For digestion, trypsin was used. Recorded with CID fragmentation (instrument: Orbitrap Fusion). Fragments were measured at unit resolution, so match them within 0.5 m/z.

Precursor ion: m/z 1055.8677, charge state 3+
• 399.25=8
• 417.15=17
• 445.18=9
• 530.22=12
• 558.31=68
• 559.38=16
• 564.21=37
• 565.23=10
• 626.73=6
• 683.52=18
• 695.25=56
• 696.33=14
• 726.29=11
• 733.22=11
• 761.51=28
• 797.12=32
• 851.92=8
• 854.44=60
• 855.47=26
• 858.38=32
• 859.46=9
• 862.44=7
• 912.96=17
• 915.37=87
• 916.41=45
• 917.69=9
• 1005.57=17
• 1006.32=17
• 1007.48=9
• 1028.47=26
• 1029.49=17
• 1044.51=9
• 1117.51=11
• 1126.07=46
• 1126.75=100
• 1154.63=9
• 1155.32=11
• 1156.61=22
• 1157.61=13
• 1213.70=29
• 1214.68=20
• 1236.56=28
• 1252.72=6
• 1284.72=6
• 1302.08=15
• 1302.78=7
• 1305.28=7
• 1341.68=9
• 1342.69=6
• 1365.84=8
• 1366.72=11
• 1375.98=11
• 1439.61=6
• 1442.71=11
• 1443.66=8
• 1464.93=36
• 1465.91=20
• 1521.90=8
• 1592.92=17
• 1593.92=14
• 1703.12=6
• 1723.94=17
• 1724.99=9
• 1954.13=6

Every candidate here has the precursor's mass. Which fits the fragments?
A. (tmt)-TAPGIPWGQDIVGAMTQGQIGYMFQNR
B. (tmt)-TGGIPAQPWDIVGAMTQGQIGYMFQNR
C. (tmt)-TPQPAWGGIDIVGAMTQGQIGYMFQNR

Option B: (tmt)-TGGIPAQPWDIVGAMTQGQIGYMFQNR.

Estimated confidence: firm
Peaks accounted for: 417.15 [y3]; 564.21 [y4]; 695.25 [y5]; 858.38 [y6]; 915.37 [y7]; 1028.47 [y8]; 1213.70 [y10]; 1341.68 [y11]; 1442.71 [y12]; 445.18 [b3]; 558.31 [b4]; 726.29 [b6]; 854.44 [b7]; 1252.72 [b10]; 626.73 [b10++]; 1365.84 [b11]; 683.52 [b11++]; 1464.93 [b12]; 1521.90 [b13]; 761.51 [b13++]; 1592.92 [b14]; 797.12 [b14++]; 1723.94 [b15]; 862.44 [b15++]; 912.96 [b16++]; 1005.57 [b18++]; 1126.07 [b20++]; 1154.63 [b21++]; 1236.56 [b22++]; 1302.08 [b23++]; 1439.61 [b25++]; 399.25 [y3-H2O]; 1156.61 [y9 or y20++]; 559.38 [b4 13C]; 565.23 [y4 13C]; 696.33 [y5 13C]; 855.47 [b7 13C]; 859.46 [y6 13C]; 916.41 [y7 13C]; 1029.49 [y8 13C]; 1214.68 [y10 13C]; 1342.69 [y11 13C]; 1443.66 [y12 13C]; 1465.91 [b12 13C]; 1593.92 [b14 13C]; 1724.99 [b15 13C]